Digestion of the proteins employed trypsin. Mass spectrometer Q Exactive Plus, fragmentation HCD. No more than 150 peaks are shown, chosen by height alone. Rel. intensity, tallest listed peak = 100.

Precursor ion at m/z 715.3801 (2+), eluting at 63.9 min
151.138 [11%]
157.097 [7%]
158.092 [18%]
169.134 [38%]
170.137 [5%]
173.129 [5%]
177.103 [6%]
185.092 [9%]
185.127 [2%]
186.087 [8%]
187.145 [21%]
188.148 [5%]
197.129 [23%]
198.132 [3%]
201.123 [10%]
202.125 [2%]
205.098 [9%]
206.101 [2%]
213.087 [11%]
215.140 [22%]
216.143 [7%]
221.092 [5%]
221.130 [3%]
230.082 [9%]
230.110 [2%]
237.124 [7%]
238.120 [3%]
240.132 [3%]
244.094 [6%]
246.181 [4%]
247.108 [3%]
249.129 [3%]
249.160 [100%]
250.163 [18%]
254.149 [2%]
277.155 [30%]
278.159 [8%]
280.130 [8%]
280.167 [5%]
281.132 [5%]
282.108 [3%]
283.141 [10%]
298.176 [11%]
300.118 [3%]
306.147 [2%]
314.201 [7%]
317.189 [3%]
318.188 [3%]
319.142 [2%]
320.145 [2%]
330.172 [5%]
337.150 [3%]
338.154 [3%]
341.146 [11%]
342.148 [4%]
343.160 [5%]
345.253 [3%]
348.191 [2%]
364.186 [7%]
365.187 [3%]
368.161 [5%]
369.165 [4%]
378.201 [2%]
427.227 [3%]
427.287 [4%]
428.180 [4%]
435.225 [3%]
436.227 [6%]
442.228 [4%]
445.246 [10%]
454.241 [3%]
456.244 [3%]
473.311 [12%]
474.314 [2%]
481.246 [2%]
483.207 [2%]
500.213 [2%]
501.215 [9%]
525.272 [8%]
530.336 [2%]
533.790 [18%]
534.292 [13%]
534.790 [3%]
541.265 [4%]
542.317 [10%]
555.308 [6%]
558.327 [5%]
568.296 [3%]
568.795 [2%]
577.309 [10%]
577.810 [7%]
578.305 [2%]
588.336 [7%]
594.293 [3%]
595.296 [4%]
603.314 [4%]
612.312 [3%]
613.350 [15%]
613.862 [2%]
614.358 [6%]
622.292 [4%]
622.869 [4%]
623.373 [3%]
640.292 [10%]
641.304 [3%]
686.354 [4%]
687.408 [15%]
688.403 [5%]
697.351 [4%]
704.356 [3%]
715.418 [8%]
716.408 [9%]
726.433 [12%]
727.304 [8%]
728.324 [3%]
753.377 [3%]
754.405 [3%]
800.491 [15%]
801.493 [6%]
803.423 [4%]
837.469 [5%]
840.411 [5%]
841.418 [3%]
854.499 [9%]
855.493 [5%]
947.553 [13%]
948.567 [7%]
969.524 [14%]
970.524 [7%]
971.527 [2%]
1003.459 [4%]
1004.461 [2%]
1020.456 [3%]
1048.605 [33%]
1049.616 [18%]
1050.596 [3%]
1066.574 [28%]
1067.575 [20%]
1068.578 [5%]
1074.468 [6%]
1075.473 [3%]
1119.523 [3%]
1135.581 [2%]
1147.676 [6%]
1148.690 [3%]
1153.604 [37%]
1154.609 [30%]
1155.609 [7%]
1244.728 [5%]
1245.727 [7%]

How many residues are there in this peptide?
The peptide has 12 residues.

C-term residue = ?
Residue: lysine (K).

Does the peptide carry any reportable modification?
Yes, record a SILAC label on K12.

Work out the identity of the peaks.
  151.138 y1
  314.201 y2
  427.287 y3
  542.317 y4
  613.350 y5
  726.433 y6
  854.499 y7
  969.524 y8
  1066.574 y9
  533.790 y9^2
  1153.604 y10
  577.309 y10^2
  277.155 b2
  364.186 b3
  837.469 y7-NH3
  525.272 y9-NH3^2
  568.296 y10-H2O^2
  249.160 a2
  280.167 ISP-H2O internal
  282.108 SPD-H2O internal
  298.176 ISP internal
  300.118 SPD internal
  341.146 PDQ internal
  428.180 SPDQ internal
  640.292 PDQLAD internal
  250.163 a2+i
  278.159 b2+i
  342.148 PDQ internal+i
  365.187 b3+i
  534.292 y9^2+i
  534.790 y9^2+2i
  568.795 y10-H2O^2+i
  577.810 y10^2+i
  614.358 y5+i
  970.524 y8+i
  971.527 y8+2i
  1067.575 y9+i
  1068.578 y9+2i
  1154.609 y10+i
  1155.609 y10+2i

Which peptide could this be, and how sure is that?
YISPDQLADLYK[+4.0251], 0.99

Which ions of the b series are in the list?
b2 and b3.

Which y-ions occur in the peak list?
y1, y2, y3, y4, y5, y6, y7, y8, y9 and y10.